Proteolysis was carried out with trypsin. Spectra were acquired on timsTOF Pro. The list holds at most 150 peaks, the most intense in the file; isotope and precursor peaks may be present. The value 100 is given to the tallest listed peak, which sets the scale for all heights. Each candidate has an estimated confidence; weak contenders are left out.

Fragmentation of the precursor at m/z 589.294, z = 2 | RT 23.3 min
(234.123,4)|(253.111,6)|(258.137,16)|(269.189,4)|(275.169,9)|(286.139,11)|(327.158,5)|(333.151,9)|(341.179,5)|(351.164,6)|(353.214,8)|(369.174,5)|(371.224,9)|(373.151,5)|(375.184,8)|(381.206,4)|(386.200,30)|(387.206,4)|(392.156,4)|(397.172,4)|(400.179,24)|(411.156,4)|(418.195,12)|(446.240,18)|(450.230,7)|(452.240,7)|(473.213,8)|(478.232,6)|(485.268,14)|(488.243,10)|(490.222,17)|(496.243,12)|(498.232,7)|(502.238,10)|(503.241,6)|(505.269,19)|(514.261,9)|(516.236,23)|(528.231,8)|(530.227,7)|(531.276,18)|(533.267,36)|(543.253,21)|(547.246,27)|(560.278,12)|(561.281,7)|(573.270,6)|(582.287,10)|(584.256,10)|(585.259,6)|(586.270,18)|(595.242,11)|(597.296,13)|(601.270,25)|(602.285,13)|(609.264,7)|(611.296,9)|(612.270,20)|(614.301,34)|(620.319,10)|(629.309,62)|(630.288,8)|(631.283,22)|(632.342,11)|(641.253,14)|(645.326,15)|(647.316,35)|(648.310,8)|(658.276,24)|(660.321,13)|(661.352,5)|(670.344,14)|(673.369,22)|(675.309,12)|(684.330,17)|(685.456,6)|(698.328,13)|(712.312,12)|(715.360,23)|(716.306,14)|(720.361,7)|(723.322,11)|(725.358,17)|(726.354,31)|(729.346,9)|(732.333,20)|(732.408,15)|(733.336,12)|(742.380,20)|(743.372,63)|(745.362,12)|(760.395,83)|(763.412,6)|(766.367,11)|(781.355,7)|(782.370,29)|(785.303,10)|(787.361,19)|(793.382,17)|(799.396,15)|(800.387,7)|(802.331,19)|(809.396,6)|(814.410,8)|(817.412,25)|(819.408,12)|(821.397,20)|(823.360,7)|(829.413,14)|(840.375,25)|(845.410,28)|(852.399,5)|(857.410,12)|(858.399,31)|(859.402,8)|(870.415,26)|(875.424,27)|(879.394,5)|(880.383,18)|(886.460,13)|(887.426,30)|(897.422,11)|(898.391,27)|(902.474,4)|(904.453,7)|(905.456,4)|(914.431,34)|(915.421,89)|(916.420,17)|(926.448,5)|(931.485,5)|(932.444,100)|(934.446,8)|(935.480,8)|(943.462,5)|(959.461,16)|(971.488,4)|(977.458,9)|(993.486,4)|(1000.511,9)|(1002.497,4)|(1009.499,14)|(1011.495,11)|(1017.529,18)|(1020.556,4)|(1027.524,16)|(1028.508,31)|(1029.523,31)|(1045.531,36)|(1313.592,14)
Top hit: SLGQFNLDGIN
Confidence: 0.99
Formula: C51H80N14O18; Calculated mass: 1176.5775 Da; Intensity explained: 40%; Bond coverage: 8 of 10; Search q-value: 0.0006; Observed mass: 1176.573 Da; Order taken from the database: S1-L2, G3-Q4
Fragment matches:
| m/z | ion |
|---|---|
| 932.444 | b9 |
| 915.421 | b9-NH3 |
| 760.395 | b7 |
| 743.372 | b7-NH3 |
| 629.309 | b6-H2O |
| 533.267 | b5 |
| 1045.531 | b10 |
| 647.316 | b6 |
| 914.431 | b9-H2O |
| 858.399 | b8-NH3 |
| 1028.508 | b10-NH3 |
| 386.200 | b4 |
| 875.424 | b8 |
| 400.179 | y4-H2O |
| 516.236 | b5-NH3 |
| 742.380 | b7-H2O |
| 446.240 | internal LGQF |
| 1017.529 | a10 |
| 531.276 | y5 |
| 916.420 | b9-NH3 M+1 |
| 959.461 | y9-H2O |
| 1027.524 | b10-H2O |
| 645.326 | y6 |
| 418.195 | y4 |
| 857.410 | b8-H2O |
| 286.139 | y3-NH3 |
| 514.261 | y5-NH3 |
| 977.458 | y9 |
| 630.288 | b6-NH3 |
| 859.402 | b8-NH3 M+1 |
| 904.453 | a9 |
| 369.174 | b4-NH3 |
| 905.456 | a9 M+1 |
| 387.206 | b4 M+1 |